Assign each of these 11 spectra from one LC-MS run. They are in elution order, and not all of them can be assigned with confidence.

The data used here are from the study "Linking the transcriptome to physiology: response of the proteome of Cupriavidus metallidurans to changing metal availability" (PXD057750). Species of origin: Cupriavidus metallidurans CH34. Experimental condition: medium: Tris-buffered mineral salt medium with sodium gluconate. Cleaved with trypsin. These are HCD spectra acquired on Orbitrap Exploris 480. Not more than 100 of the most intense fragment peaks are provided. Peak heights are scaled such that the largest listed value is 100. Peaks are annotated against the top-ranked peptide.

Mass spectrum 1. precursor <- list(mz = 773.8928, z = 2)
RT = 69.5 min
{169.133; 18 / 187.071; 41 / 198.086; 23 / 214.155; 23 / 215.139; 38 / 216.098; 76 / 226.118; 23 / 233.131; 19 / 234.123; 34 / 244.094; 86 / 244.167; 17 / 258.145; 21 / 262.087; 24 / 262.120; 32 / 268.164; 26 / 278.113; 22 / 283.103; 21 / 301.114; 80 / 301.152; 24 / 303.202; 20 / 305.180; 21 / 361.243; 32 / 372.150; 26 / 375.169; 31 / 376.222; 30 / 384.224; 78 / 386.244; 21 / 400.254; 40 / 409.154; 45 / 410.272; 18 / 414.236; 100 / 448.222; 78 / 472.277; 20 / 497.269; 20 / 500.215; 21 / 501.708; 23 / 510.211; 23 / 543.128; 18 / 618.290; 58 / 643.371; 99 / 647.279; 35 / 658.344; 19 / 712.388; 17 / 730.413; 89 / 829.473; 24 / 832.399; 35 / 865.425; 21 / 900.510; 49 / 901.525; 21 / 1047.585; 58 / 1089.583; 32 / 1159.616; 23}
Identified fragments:
376.222: y3
643.371: y6
730.413: y7
829.473: y8
900.510: y9
1047.585: y10
244.094: b2
301.114: b3
372.150: b4
500.215: b5
647.279: b6
258.145: y2-NH3
472.277: y4-NH3
712.388: y7-H2O
283.103: b3-H2O
216.098: a2
268.164: internal PGL
497.269: internal PGLTQ
Top hit: (cam)-DAGAQFAVSPGLTQK
Reliability: 0.60
Could also be: D(cam)AGAQFAVSPGLTQK [0.10]
The doubt is over which residue is modified.
Measured neutral mass: 1545.771 Da

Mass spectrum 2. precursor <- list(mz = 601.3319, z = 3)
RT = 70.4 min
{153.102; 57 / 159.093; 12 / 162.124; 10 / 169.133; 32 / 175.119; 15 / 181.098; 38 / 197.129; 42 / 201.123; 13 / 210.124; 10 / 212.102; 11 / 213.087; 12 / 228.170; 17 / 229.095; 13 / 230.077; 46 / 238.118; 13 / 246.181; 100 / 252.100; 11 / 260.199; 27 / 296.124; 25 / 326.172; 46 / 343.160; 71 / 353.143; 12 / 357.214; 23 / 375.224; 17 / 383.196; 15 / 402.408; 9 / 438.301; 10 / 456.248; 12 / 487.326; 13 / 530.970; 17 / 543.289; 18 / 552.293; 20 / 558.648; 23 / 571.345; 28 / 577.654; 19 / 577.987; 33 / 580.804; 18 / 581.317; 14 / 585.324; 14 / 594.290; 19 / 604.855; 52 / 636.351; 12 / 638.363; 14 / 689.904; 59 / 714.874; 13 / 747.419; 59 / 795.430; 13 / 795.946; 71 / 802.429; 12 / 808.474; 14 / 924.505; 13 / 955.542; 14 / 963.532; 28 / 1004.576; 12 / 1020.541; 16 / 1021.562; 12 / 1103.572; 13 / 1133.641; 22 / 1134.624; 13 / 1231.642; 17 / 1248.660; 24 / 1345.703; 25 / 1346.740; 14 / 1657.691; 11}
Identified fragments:
246.181: y2
375.224: y3
571.345: y5
955.542: y9
604.855: y11^2+
689.904: y13^2+
747.419: y14^2+
795.946: y15^2+
530.970: y15^3+
558.648: y16^3+
577.654: y17^3+
212.102: b3
594.290: b7
1231.642: b13
228.170: y2-H2O
357.214: y3-H2O
238.118: internal GT(-h2o)P
296.124: internal T(-h2o)PD
326.172: internal PVE
353.143: internal GT(-h2o)PD
638.363: internal PRPSVT
577.987: y17^3+ isotope
Top hit: AGT(-h2o)PDGLPRPSVTPVEVK
Reliability: 0.40
Could also be: none in contention
Measured neutral mass: 1800.974 Da

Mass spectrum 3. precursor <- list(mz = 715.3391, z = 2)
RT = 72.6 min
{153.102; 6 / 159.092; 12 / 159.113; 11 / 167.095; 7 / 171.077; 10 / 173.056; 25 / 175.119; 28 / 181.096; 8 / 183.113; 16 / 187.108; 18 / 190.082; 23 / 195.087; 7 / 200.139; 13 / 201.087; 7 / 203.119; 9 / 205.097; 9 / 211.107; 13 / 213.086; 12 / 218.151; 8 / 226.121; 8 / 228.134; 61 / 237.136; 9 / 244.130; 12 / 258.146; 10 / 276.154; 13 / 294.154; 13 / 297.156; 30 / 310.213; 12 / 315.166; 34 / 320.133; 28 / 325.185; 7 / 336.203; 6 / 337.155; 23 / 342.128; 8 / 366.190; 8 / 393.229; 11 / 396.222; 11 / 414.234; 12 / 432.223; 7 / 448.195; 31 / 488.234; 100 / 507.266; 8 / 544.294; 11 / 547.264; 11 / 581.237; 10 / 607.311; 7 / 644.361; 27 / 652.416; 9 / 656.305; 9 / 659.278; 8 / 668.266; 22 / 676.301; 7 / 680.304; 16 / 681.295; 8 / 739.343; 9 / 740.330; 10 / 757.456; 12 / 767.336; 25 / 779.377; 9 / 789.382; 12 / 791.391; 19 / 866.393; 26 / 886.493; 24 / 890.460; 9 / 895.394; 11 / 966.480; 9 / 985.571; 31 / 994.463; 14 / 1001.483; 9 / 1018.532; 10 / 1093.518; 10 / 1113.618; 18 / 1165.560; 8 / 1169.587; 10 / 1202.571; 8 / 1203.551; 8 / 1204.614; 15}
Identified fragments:
190.082: y2
337.155: y3
228.134: b3
315.166: b4
895.394: b10
448.195: b10^2+
994.463: b11
1093.518: b12
547.264: b12^2+
173.056: y2-NH3
297.156: b4-H2O
740.330: b9-H2O
200.139: a3
226.121: internal GVS-H2O
244.130: internal GVS
294.154: internal VGH
336.203: internal HVV
Top hit: AGVSGDDVGHVVFGN
Reliability: 0.75
Could also be: none in contention
Measured neutral mass: 1428.664 Da

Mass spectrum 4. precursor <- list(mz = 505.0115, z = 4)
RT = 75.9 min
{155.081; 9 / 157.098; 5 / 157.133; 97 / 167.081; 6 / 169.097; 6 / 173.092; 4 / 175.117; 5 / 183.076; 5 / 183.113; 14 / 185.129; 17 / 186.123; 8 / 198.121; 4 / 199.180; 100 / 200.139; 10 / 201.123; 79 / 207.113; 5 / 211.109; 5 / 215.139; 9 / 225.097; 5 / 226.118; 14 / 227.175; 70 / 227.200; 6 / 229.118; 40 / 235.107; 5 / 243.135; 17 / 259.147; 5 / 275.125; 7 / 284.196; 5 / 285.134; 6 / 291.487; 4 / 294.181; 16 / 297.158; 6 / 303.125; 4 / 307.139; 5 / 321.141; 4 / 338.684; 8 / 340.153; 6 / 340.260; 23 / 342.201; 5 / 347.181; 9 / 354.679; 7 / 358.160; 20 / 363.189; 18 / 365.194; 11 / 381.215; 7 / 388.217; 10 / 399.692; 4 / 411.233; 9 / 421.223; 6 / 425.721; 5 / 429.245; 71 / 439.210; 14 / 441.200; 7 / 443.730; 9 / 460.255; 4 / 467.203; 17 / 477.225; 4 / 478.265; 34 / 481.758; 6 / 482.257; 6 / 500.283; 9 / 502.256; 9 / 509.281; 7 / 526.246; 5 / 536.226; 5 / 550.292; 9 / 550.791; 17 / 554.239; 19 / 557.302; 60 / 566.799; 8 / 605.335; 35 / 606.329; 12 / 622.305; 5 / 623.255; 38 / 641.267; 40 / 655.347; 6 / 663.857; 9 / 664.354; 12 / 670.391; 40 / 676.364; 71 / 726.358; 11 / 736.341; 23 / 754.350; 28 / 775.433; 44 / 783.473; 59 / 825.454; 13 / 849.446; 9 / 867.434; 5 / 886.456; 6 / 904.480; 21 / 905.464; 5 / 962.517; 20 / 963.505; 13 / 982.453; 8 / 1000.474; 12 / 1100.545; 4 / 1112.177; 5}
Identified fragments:
363.189: y3
605.335: y5
676.364: y6
338.684: y6^2+
775.433: y7
388.217: y7^2+
259.147: y7^3+
904.480: y8
509.281: y9^2+
566.799: y10^2+
557.302: y15^3+
606.329: y16^3+
1000.474: b9
886.456: y8-H2O
443.730: y8-H2O^2+
500.283: y9-H2O^2+
183.076: b2-H2O
467.203: b4-H2O
554.239: b5-H2O
641.267: b6-H2O
321.141: b6-H2O^2+
754.350: b7-H2O
867.434: b8-H2O
982.453: b9-H2O
726.358: b14-H2O^2+
173.092: a2
340.153: internal DLE-H2O
342.201: internal ILD
358.160: internal DLE
Top hit: EAFHSSILDLEVAGK(cam)SEK
Reliability: 0.70
Could also be: none in contention
Measured neutral mass: 2016.017 Da

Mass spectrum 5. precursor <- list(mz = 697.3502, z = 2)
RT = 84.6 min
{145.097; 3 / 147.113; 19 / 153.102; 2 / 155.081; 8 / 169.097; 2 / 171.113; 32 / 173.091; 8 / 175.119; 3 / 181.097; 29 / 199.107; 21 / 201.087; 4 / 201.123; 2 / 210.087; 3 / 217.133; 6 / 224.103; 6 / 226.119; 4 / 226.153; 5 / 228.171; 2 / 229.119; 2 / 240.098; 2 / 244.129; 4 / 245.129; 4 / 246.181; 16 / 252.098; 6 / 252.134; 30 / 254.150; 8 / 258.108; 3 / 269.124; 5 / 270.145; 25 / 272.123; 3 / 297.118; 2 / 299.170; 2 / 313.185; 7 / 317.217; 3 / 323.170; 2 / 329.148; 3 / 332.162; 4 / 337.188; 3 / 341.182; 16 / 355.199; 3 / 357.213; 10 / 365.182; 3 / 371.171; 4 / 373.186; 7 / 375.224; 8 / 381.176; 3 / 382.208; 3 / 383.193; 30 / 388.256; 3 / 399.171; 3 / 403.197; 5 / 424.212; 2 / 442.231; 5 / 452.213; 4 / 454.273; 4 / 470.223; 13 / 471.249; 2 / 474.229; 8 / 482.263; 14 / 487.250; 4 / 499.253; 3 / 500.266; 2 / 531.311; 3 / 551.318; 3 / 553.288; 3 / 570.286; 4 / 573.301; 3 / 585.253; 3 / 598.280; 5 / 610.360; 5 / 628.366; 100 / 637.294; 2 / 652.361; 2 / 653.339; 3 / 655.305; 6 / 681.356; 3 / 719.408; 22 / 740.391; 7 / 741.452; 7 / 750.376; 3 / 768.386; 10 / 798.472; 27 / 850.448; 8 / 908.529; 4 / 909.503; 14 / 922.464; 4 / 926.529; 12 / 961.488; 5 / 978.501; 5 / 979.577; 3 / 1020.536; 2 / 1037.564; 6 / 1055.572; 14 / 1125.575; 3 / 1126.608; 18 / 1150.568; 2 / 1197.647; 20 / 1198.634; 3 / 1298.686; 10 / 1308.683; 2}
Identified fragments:
147.113: y1
246.181: y2
317.217: y3
388.256: y4
551.318: y5
719.408: y7
850.448: y8
978.501: y9
1125.575: y10
269.124: b3
228.171: y2-H2O
961.488: y9-NH3
252.098: b3-NH3
Top hit: NGPFQMPAYAAVK
Reliability: 0.90
Could also be: none in contention
PTMs: none | Share of listed intensity explained: 12% | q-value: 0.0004 | Measured neutral mass: 1392.686 Da | Termini: one end was not made by the enzyme

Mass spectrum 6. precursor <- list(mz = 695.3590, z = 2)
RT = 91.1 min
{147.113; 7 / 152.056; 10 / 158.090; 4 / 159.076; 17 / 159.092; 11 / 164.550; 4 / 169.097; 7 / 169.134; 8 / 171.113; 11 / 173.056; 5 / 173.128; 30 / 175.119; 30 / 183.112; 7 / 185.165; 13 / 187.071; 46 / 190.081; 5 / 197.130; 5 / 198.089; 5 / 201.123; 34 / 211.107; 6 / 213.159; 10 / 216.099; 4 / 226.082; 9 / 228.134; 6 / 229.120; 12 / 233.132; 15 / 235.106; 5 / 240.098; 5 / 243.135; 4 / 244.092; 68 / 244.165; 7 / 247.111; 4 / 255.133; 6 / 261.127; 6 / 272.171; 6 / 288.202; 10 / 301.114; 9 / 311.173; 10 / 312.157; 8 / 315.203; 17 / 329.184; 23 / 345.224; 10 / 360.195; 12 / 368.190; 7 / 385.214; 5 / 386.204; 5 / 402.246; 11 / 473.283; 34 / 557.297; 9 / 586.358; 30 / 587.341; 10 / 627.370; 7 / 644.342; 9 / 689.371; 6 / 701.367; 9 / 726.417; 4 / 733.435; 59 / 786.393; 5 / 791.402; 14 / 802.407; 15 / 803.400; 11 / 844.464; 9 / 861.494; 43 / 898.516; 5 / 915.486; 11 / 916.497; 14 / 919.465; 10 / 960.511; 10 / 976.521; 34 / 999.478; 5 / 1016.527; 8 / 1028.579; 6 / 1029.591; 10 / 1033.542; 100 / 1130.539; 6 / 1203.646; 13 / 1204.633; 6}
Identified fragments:
175.119: y1
288.202: y2
402.246: y3
473.283: y4
733.435: y6
861.494: y7
976.521: y8
1033.542: y9
1203.646: y11
187.071: b2
244.092: b3
158.090: y1-NH3
844.464: y7-NH3
226.082: b3-H2O
159.076: a2
216.099: a3
171.113: internal GL
173.056: internal GN(deam)
228.134: internal NI
301.114: internal GN(deam)Q
Top hit: GEGLGN(deam)QFLANIR
Reliability: 0.99
Could also be: none in contention
PTMs: deamidation on N6 | Share of listed intensity explained: 49% | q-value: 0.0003 | Measured neutral mass: 1388.703 Da

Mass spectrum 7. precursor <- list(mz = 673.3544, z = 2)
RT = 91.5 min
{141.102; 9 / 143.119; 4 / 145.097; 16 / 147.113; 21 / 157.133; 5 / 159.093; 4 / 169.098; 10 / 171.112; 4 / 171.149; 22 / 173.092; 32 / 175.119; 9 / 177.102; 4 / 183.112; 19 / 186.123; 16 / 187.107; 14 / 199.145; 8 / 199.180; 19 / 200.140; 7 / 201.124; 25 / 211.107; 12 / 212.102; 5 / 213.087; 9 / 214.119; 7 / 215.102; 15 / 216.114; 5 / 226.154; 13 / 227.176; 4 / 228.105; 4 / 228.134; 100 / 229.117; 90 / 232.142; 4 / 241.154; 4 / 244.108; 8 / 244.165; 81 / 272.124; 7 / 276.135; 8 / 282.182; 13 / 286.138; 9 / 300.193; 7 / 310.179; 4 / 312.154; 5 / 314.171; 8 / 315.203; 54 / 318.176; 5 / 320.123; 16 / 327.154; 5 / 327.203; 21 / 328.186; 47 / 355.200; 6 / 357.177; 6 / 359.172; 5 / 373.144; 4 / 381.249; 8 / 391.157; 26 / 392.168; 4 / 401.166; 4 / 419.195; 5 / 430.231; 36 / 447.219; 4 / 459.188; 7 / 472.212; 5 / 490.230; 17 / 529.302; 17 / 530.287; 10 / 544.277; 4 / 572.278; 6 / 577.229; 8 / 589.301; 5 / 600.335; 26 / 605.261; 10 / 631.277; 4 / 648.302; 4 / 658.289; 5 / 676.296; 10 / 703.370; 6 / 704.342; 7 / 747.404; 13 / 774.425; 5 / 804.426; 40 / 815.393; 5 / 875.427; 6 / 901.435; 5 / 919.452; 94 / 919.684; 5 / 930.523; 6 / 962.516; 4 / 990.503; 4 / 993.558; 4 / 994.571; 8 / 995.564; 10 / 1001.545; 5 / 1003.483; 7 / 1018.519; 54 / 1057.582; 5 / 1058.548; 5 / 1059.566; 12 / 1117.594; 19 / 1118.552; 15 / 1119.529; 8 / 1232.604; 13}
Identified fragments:
147.113: y1
244.165: y2
315.203: y3
430.231: y4
529.302: y5
600.335: y6
747.404: y7
804.426: y8
919.452: y9
1018.519: y10
1117.594: y11
1232.604: y12
229.117: b2
328.186: b3
226.154: y2-H2O
901.435: y9-H2O
211.107: b2-H2O
310.179: b3-H2O
201.124: a2
300.193: a3
141.102: internal AP-CO
143.119: internal AV-CO
169.098: internal AP
171.112: internal AV
171.149: internal VV-CO
187.107: internal N(deam)V-CO
199.145: internal VV
215.102: internal N(deam)V
272.124: internal VDG
276.135: internal GFA
286.138: internal AVD
314.171: internal N(deam)VV
320.123: internal DGF
357.177: internal AVDA
419.195: internal VDGF
Top hit: IN(deam)VVDGFAVDAPK
Reliability: 0.98
Could also be: none in contention
PTMs: deamidation on N2 | Share of listed intensity explained: 57% | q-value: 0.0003 | Measured neutral mass: 1344.694 Da

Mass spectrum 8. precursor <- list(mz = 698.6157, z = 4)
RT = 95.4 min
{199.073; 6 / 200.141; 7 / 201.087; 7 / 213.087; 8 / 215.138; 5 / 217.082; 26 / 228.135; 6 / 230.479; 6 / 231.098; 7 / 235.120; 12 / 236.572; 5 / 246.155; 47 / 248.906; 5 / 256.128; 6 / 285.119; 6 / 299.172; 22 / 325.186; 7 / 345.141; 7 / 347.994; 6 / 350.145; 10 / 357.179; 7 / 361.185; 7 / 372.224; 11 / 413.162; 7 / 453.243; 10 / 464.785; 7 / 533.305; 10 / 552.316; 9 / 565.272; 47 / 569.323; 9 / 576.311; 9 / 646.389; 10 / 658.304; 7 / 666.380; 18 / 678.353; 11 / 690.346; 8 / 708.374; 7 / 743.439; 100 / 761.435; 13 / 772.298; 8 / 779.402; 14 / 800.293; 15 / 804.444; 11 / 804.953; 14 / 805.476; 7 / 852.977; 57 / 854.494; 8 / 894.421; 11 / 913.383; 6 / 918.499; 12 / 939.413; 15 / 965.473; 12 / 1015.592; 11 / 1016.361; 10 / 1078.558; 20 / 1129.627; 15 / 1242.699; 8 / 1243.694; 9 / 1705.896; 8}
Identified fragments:
533.305: y5
646.389: y6
743.439: y7
372.224: y7^2+
464.785: y8^2+
1015.592: y9
1129.627: y10
1242.699: y11
804.444: y14^2+
852.977: y15^2+
918.499: y16^2+
299.172: b3
345.141: internal TEN
350.145: internal PHD
357.179: internal ENL
576.311: internal PHDLI
1243.694: y11 isotope
Top hit: LGQAETENLMPHDLINSK(cam)PISSAIR
Reliability: 0.40
Could also be: none in contention
Measured neutral mass: 2790.434 Da

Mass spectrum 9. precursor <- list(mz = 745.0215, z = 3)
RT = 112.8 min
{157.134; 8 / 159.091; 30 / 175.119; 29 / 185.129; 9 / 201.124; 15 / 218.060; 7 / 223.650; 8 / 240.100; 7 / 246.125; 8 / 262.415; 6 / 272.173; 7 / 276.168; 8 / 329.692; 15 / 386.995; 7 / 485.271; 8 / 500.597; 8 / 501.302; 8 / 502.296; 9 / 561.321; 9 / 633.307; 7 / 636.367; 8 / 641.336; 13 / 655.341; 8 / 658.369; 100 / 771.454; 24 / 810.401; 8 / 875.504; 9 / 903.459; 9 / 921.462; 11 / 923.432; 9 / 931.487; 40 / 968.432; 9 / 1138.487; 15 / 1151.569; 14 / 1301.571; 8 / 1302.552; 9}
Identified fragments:
175.119: y1
561.321: y4
658.369: y5
329.692: y5^2+
771.454: y6
931.487: y7
1151.569: y9
921.462: b8
1301.571: b11
641.336: y5-NH3
903.459: b8-H2O
272.173: a2
218.060: internal C(cam)G
159.091: immonium W
Top hit: WLGHGIEQC(cam)GYC(cam)LPC(cam)LIR isolated at M+1
Reliability: 0.90
Could also be: none in contention
PTMs: carbamidomethylation on C9, carbamidomethylation on C12 and carbamidomethylation on C15 | Share of listed intensity explained: 62% | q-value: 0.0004 | Measured neutral mass: 2232.043 Da (M+1 peak)

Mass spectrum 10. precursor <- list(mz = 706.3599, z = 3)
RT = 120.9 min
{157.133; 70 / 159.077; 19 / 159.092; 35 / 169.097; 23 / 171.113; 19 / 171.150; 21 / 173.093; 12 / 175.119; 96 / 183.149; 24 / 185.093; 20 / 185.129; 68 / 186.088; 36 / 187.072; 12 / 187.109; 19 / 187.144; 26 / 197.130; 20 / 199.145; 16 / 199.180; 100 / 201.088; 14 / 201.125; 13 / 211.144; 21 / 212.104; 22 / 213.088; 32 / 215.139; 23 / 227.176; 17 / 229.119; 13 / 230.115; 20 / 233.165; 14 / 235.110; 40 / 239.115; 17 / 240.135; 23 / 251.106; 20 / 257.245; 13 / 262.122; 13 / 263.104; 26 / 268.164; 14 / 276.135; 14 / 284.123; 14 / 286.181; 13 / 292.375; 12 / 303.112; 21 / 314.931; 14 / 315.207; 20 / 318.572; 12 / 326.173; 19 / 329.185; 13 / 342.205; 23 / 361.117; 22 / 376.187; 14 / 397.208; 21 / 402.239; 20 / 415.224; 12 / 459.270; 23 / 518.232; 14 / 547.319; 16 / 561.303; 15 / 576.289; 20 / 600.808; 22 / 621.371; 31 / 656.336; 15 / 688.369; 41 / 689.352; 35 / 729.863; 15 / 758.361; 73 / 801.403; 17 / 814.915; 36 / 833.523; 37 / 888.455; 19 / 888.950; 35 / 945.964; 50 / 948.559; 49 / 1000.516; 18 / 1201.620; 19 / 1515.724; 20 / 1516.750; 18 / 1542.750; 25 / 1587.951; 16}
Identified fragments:
175.119: y1
402.239: y3
459.270: y4
600.808: y10^2+
729.863: y12^2+
1515.724: y13
758.361: y13^2+
814.915: y14^2+
888.455: y15^2+
945.964: y16^2+
227.176: b2
342.205: b3
656.336: y11-H2O^2+
199.180: a2
376.187: internal IDF
888.950: y15^2+ isotope
Top hit: LIDFLGEESLAH(cam)FEGVQR
Reliability: 0.60
Could also be: LIDFLGEESLAHFE(cam)GVQR [0.10]
The doubt is over which residue is modified.
Measured neutral mass: 2116.058 Da

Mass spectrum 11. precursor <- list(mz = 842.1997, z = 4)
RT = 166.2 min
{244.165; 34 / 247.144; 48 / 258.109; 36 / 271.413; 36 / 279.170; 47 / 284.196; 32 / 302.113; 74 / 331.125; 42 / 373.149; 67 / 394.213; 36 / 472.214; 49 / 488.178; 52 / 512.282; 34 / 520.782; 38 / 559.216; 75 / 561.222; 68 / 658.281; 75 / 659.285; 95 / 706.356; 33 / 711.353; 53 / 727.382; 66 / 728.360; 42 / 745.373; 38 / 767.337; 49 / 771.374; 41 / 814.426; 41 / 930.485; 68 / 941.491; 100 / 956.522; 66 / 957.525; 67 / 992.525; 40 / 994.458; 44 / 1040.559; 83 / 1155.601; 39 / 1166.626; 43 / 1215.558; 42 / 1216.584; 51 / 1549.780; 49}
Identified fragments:
930.485: y9
1166.626: y11
956.522: y18^2+
727.382: b6
941.491: b8
1040.559: b9
520.782: b9^2+
Top hit: VRPPYNVN(deam)VLTEATALFALEHVAVLDDQAAK
Reliability: 0.30
Could also be: VRPPYN(deam)VNVLTEATALFALEHVAVLDDQAAK [0.10]
The doubt is over which residue is modified.
Measured neutral mass: 3364.770 Da